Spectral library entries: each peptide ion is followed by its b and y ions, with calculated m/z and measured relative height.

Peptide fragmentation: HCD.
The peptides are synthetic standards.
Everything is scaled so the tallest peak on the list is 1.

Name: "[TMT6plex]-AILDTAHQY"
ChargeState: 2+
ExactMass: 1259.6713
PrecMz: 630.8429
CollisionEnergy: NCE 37
ms2:
  - [182.081, 0.09, "y1+"]
  - [301.207, 0.29, "b1+"]
  - [310.140, 0.08, "y2+"]
  - [414.291, 0.39, "b2+"]
  - [447.199, 0.12, "y3+"]
  - [476.277, 0.11, "b7++"]
  - [527.375, 0.25, "b3+"]
  - [540.306, 0.08, "b8++"]
  - [619.283, 0.02, "y5+"]
  - [642.402, 1.00, "b4+"]
  - [743.450, 0.83, "b5+"]
  - [814.487, 0.88, "b6+"]
  - [951.546, 0.04, "b7+"]

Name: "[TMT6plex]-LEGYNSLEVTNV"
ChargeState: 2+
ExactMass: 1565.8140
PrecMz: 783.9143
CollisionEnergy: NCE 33
ms2:
  - [118.086, 0.01, "y1+"]
  - [232.129, 0.27, "y2+"]
  - [333.177, 0.22, "y3+"]
  - [343.254, 0.09, "b1+"]
  - [472.297, 0.10, "b2+"]
  - [529.318, 0.11, "b3+"]
  - [692.382, 0.23, "b4+"]
  - [806.425, 0.35, "b5+"]
  - [875.447, 0.38, "y8+"]
  - [893.457, 0.84, "b6+"]
  - [1006.541, 0.50, "b7+"]
  - [1135.583, 1.00, "b8+"]
  - [1234.652, 0.29, "b9+"]
  - [1335.699, 0.09, "b10+"]

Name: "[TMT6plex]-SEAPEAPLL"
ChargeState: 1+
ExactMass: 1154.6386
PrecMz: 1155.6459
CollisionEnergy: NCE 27
ms2:
  - [317.202, 0.03, "b1+"]
  - [342.239, 0.08, "y3+"]
  - [413.276, 0.03, "y4+"]
  - [446.245, 0.15, "b2+"]
  - [517.282, 0.47, "b3+"]
  - [614.335, 0.03, "b4+"]
  - [639.371, 0.16, "y6+"]
  - [710.408, 0.05, "y7+"]
  - [743.377, 0.34, "b5+"]
  - [814.414, 1.00, "b6+"]
  - [911.467, 0.04, "b7+"]
  - [1024.551, 0.17, "b8+"]

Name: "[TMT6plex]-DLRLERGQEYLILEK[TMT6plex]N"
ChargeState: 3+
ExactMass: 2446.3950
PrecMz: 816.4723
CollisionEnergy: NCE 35
ms2:
  - [133.061, 0.09, "y1+"]
  - [345.197, 1.00, "b1+"]
  - [428.758, 0.06, "b5++"]
  - [458.281, 0.13, "b2+"]
  - [490.319, 0.38, "y2+"]
  - [506.809, 0.13, "b6++"]
  - [599.349, 0.09, "b8++"]
  - [614.382, 0.06, "b3+"]
  - [619.361, 0.36, "y3+"]
  - [663.870, 0.32, "b9++"]
  - [732.445, 0.40, "y4+"]
  - [745.402, 0.15, "b10++"]
  - [796.454, 0.36, "y11++"]
  - [801.944, 0.17, "b11++"]
  - [845.529, 0.28, "y5+"]
  - [856.509, 0.09, "b5+"]
  - [858.486, 0.19, "b12++"]
  - [915.028, 0.06, "b13++"]
  - [917.517, 0.15, "y13++"]
  - [958.613, 0.13, "y6+"]
  - [979.549, 0.26, "b14++"]
  - [1052.110, 0.15, "y15++"]
  - [1121.677, 0.19, "y7+"]